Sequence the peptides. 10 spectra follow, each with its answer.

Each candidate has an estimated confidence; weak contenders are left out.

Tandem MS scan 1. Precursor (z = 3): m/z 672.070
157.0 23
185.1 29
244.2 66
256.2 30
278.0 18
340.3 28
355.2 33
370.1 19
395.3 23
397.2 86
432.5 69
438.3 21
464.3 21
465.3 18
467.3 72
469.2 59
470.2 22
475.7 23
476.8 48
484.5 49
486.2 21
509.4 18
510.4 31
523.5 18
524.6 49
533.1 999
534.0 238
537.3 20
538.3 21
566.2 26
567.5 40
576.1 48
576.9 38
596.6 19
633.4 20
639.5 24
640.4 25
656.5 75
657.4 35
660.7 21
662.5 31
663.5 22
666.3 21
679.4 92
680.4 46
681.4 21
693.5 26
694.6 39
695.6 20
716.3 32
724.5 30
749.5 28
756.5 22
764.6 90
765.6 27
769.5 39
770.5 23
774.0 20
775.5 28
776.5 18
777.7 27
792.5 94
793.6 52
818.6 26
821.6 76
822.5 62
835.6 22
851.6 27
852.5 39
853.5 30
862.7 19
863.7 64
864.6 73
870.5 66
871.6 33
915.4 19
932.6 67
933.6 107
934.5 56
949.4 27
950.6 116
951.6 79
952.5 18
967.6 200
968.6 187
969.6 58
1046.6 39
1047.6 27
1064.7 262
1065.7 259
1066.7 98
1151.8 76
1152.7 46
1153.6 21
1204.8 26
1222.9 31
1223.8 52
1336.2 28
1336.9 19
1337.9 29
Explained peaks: 538.3: y4 | 863.7: y7 | 950.6: y8 | 967.6: b8 | 1064.7: b9 | 533.1: b9²⁺ | 1151.8: b10 | 933.6: y8-NH3 | 951.6: y8 iso1 | 1152.7: b10 iso1
Best match: IERLVEVKPSLVIDYLK
Reliability: fairly high, 85%

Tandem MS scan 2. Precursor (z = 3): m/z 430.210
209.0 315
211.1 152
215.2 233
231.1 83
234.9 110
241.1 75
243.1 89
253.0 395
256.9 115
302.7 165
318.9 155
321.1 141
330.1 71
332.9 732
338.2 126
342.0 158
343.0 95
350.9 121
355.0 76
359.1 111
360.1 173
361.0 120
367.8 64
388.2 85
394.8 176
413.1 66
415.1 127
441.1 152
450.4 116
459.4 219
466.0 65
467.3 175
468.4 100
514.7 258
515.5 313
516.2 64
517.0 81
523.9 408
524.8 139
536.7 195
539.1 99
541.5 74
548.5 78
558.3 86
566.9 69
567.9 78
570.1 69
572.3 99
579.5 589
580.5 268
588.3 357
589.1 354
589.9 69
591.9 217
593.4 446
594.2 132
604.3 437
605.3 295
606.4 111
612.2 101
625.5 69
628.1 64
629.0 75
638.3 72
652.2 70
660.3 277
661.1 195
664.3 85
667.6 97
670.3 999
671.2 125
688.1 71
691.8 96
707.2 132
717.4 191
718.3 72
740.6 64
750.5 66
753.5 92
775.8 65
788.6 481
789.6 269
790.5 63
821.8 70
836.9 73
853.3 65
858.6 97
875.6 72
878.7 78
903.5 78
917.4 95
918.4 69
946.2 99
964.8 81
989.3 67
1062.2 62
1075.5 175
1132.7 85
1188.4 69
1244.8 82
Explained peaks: 338.2: y2 | 467.3: y3 | 604.3: y4 | 302.7: y4²⁺ | 717.4: y5 | 788.6: y6 | 394.8: y6²⁺ | 917.4: y7 | 459.4: y7²⁺ | 523.9: y8²⁺ | 588.3: y9²⁺ | 243.1: b2 | 572.3: b5 | 579.5: y9-H2O²⁺ | 215.2: a2 | 718.3: y5 iso1 | 789.6: y6 iso1 | 918.4: y7 iso1
Best match: LEEEALHEYR
Reliability: high, 99%

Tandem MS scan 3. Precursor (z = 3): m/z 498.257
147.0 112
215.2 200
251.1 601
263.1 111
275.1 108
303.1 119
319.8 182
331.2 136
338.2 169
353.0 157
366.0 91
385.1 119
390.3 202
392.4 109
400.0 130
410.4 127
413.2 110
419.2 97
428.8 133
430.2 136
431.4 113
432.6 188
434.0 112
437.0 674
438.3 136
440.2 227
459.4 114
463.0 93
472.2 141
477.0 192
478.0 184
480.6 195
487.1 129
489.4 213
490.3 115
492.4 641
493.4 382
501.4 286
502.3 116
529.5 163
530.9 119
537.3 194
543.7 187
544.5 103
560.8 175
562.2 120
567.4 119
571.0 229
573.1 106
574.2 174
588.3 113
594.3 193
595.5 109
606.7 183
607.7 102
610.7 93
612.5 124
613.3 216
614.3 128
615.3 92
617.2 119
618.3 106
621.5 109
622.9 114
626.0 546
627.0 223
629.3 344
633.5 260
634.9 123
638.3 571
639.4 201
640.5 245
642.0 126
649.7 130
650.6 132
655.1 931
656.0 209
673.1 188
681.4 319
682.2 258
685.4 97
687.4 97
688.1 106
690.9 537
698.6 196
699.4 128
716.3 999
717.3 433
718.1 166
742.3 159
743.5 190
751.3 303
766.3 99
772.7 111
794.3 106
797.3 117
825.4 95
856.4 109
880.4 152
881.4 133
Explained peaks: 147.0: y1 | 275.1: y3 | 390.3: y4 | 537.3: y5 | 319.8: y6²⁺ | 751.3: y7 | 880.4: y8 | 626.0: y11²⁺ | 613.3: b5 | 742.3: b6 | 629.3: b11-H2O²⁺ | 638.3: y6 or b11²⁺ | 492.4: prec-H2O³⁺
Best match: LEKLEELTM[+15.9949]DGAK
Reliability: high, 99%

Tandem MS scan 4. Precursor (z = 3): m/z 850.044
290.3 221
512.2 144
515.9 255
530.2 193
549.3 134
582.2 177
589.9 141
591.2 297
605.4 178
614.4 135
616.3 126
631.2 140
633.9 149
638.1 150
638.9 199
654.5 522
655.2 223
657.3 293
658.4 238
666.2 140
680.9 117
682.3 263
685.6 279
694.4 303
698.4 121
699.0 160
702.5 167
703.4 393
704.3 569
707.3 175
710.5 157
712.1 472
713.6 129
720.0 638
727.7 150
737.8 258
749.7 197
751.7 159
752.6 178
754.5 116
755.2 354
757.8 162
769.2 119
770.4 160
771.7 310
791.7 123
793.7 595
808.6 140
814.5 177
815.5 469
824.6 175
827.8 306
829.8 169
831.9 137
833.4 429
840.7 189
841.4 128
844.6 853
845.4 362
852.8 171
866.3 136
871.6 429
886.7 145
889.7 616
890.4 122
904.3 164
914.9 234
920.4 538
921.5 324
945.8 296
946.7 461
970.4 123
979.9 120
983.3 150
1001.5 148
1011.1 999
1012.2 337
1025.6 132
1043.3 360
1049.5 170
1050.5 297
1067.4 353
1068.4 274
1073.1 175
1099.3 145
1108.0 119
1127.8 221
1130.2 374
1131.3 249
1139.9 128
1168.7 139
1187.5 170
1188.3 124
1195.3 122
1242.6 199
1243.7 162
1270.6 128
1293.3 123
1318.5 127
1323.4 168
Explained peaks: 290.3: y2 | 591.2: y5 | 720.0: y6 | 920.4: y8 | 1049.5: y9 | 889.7: y15²⁺ | 945.8: y16²⁺ | 1067.4: y18²⁺ | 712.1: y18³⁺ | 1242.6: b11 | 914.9: b16²⁺ | 1130.2: b20²⁺ | 1187.5: b21²⁺ | 512.2: b5-NH3 | 866.3: b8-H2O | 921.5: y8 iso1 | 1243.7: b11 iso1
Best match: GDDQLELIKDDEKEAEEGEDDR
Reliability: high, 99%

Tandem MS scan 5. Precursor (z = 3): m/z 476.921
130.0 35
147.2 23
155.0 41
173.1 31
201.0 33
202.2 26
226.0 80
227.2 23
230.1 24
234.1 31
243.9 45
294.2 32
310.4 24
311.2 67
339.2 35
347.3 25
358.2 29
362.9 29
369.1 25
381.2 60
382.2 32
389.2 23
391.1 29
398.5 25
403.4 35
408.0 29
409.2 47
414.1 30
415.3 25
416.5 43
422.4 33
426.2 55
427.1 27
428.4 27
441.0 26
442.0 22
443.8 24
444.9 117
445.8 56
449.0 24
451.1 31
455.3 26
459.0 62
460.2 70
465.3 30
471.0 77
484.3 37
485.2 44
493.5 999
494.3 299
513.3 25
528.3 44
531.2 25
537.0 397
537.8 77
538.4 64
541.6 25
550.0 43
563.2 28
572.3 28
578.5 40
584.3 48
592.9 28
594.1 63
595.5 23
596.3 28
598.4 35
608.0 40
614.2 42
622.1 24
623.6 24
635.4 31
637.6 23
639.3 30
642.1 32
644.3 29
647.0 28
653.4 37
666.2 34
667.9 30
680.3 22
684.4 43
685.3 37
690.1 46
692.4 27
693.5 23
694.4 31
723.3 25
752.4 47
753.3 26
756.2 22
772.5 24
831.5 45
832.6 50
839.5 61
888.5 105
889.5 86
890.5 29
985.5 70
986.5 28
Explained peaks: 147.2: y1 | 234.1: y2 | 347.3: y3 | 460.2: y4 | 684.4: y6 | 831.5: y7 | 888.5: y8 | 444.9: y8²⁺ | 985.5: y9 | 493.5: y9²⁺ | 537.0: y10²⁺ | 986.5: y9 iso1
Best match: ENLSPGFSHLLSK
Reliability: high, 99%

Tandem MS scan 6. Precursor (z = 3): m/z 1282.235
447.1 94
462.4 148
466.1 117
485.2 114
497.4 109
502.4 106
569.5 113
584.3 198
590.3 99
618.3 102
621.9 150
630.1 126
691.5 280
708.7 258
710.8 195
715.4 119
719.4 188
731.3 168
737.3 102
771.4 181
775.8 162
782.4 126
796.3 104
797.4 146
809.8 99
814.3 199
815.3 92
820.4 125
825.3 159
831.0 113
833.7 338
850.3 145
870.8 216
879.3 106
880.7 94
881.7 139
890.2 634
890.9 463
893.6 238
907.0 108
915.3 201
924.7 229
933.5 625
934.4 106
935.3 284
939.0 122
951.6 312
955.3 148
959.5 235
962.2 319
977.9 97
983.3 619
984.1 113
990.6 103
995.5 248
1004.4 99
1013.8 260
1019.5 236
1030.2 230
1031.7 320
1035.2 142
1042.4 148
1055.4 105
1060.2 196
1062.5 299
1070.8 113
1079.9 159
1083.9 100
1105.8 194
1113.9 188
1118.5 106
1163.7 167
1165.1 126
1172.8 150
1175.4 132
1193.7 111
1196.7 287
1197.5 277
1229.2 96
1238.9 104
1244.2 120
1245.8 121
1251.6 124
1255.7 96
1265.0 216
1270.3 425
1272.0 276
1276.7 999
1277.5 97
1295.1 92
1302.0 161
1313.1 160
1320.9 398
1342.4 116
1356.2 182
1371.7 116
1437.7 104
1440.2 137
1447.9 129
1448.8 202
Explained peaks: 590.3: y5 | 691.5: y6 | 820.4: y7 | 933.5: y8 | 1062.5: y9 | 1193.7: y10 | 1437.7: y12 | 890.2: y15²⁺ | 983.3: y17²⁺ | 1083.9: y19²⁺ | 1196.7: y21²⁺ | 850.3: b8 | 951.6: b9 | 1447.9: y26²⁺ or b27-H2O²⁺ | 934.4: y8 iso1
Best match: ESDSTQTTTPSASC[+57.0215]PESNSVNQVEDMEIETSEVKK
Reliability: fairly high, 90%

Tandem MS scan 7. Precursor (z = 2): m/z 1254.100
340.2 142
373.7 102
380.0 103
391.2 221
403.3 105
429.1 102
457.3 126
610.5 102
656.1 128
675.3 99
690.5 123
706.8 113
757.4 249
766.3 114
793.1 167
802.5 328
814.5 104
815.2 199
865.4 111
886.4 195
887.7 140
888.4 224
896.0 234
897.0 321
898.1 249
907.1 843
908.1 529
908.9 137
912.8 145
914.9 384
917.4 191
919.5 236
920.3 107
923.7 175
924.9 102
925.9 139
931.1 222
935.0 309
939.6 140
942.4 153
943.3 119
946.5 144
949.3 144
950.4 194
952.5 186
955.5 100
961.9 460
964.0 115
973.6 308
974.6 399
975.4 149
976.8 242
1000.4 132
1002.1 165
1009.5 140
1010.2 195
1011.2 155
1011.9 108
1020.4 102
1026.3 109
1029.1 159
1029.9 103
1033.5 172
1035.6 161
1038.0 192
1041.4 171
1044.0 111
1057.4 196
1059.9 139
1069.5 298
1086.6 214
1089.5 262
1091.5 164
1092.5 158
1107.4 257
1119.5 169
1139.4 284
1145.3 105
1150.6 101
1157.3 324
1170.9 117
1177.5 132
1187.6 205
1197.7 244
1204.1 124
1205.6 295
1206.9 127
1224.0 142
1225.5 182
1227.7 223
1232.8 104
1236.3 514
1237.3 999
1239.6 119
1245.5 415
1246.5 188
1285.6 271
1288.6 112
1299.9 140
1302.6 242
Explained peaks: 391.2: y3 | 757.4: y7 | 886.4: y8 | 973.6: y9 | 1086.6: y10 | 1187.6: y11 | 690.5: b7 | 919.5: b10 | 1033.5: b11 | 403.3: b4-H2O | 1302.6: b14-H2O | 1245.5: prec-H2O²⁺ | 920.3: b10 iso1
Best match: SM[+15.9949]ADVLGDGGNSSLTISEGPIVSER
Reliability: fairly high, 90%

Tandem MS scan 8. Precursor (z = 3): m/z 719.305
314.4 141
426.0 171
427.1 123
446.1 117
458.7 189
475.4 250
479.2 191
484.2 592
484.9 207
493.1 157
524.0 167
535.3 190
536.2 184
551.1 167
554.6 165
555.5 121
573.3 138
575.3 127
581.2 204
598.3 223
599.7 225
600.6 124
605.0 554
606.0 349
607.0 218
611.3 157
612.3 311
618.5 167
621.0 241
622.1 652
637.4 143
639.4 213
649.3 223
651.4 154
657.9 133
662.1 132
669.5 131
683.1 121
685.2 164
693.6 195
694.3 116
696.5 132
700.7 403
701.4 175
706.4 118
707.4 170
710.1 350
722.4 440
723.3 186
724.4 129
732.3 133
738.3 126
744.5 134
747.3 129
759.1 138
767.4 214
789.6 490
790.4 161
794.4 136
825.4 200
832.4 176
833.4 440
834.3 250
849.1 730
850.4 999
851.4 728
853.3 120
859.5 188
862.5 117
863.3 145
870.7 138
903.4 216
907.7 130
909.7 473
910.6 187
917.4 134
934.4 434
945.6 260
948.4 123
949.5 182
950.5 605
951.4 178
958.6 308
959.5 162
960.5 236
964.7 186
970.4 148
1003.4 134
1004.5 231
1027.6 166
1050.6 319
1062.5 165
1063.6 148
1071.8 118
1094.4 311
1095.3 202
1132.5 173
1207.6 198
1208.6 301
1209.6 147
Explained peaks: 479.2: y5 | 722.4: y7 | 850.4: y8 | 949.5: y9 | 475.4: y9²⁺ | 1062.5: y10 | 612.3: y11²⁺ | 863.3: b7 | 934.4: b8 | 1094.4: b9 | 1207.6: b10 | 723.3: y7 iso1 | 1095.3: b9 iso1
Best match: EGQWDC[+57.0215]SAC[+57.0215]LVQNEGSSTK
Reliability: fairly high, 90%

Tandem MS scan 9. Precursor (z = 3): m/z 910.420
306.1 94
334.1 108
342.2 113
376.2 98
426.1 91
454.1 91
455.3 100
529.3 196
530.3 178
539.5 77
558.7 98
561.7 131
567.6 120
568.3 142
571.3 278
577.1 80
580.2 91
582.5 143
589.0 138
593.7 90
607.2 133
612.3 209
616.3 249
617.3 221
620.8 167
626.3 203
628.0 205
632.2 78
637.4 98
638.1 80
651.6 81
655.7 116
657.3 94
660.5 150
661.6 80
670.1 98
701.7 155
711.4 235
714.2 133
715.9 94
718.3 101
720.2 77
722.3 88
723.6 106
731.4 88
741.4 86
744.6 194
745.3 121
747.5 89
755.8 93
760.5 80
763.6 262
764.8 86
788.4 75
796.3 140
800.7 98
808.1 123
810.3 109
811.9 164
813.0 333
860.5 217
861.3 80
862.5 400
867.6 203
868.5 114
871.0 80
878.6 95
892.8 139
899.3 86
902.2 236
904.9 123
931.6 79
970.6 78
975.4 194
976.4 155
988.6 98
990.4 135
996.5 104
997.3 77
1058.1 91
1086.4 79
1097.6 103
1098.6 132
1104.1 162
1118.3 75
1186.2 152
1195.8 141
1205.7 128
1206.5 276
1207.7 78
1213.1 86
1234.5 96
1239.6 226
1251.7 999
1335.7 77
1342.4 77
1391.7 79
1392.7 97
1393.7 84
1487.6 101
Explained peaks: 529.3: y4 | 616.3: y5 | 745.3: y6 | 860.5: y7 | 975.4: y8 | 1391.7: y12 | 988.6: y17²⁺ | 1251.7: y23²⁺ | 582.5: b6 | 996.5: b10 | 1239.6: b12 | 620.8: b12²⁺ | 670.1: b13²⁺ | 813.0: b16²⁺ | 1086.4: y9-H2O | 867.6: y15²⁺ or b9 | 861.3: y7 iso1 | 997.3: b10 iso1
Best match: VQLLGADGLEQDVGETEDDESPEQR
Reliability: high, 99%

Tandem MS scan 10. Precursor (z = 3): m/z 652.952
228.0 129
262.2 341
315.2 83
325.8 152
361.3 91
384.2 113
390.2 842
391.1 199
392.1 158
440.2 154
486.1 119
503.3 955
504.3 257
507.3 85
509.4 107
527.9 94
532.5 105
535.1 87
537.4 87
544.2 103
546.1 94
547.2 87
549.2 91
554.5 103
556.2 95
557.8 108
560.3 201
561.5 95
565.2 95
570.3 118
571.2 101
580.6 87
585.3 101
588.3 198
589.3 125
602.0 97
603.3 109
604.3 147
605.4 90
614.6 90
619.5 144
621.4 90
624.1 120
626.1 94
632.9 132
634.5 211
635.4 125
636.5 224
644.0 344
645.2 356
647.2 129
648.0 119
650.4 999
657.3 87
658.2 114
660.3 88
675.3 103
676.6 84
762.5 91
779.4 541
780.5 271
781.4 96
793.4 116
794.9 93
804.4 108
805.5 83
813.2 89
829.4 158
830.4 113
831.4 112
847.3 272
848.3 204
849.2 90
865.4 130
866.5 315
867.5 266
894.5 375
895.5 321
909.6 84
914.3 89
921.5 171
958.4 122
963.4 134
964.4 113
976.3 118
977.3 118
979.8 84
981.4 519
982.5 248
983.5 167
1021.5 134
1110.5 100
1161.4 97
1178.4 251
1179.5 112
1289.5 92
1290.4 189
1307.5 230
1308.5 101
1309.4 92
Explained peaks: 262.2: y2 | 390.2: y3 | 503.3: y4 | 650.4: y5 | 779.4: y6 | 894.5: y7 | 981.4: y8 | 1110.5: y9 | 865.4: y16²⁺ | 228.0: b2 | 315.2: b3 | 588.3: b6 | 675.3: b7 | 847.3: b9 | 976.3: b10 | 1178.4: b12 | 1307.5: b13 | 963.4: y8-H2O | 384.2: b4-H2O | 657.3: b7-H2O | 658.2: b7-NH3 | 829.4: b9-H2O | 645.2: b13-H2O²⁺ | 560.3: a6 | 391.1: y3 iso1 | 504.3: y4 iso1 | 780.5: y6 iso1 | 982.5: y8 iso1 | 1179.5: b12 iso1 | 1308.5: b13 iso1
Best match: INSSGESGDESDEFLQSR
Reliability: high, 99%

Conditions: The sample originates from Homo sapiens. BioID proximity labelling with FOPNL as bait was used to find proteins near the centrosomal pool of FOPNL in human cells. Centrosome-nucleus complexes from Flp-In HEK293 cells expressing myc-BirA-FOPNL or myc-BirA alone were purified on streptavidin and analysed by label-free LC-MS/MS, with 2 and 3 replicates respectively. Proteolysis was carried out with trypsin. For these measurements the instrument was Orbitrap Fusion and fragmentation was done by CID. Fragment masses are of low resolution, good to about 0.5 m/z.